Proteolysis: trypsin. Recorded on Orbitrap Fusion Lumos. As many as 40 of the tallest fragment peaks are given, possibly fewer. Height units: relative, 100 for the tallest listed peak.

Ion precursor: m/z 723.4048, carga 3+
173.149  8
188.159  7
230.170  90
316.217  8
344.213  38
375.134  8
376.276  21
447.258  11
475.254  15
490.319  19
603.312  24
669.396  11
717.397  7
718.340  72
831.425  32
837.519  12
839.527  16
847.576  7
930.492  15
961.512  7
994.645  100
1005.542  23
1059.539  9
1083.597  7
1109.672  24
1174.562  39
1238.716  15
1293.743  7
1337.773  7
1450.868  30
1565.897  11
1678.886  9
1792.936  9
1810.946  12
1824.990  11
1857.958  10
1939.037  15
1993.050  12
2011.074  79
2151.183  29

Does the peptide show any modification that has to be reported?
Yes. Mods: a TMT 6/10/11-plex tag on the N-terminus, a TMT 6/10/11-plex tag on K10 and a TMT 6/10/11-plex tag on K12.

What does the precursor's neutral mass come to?
2167.193 Da, calculated as (m/z − 1.00728) × 3.

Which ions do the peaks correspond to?
y1 = 376.276, y2 = 490.319, y3 = 847.576, y4 = 994.645, y5 = 1109.672, y6 = 1238.716, y7 = 1337.773, y7 2+ = 669.396, y8 = 1450.868, y9 = 1565.897, y11 = 1824.990, b1 = 344.213, b2 = 475.254, b3 = 603.312, b4 = 718.340, b5 = 831.425, b6 = 930.492, b7 = 1059.539, b8 = 1174.562, b10 = 1678.886, b11 = 1792.936, a1 = 316.217, a2 = 447.258, precursor-H2O 3+ = 717.397, internal MQD = 375.134, tag ion = 230.170

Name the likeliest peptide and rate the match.
1. [TMT6plex]-NMQDLVEDFK[TMT6plex]NK[TMT6plex], 99%

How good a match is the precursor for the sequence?
The calculated value is m/z 723.4045, and the resulting error is +0.5 ppm.

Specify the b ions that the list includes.
b1, b2, b3, b4, b5, b6, b7, b8, b10 and b11.

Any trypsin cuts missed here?
1: after K10.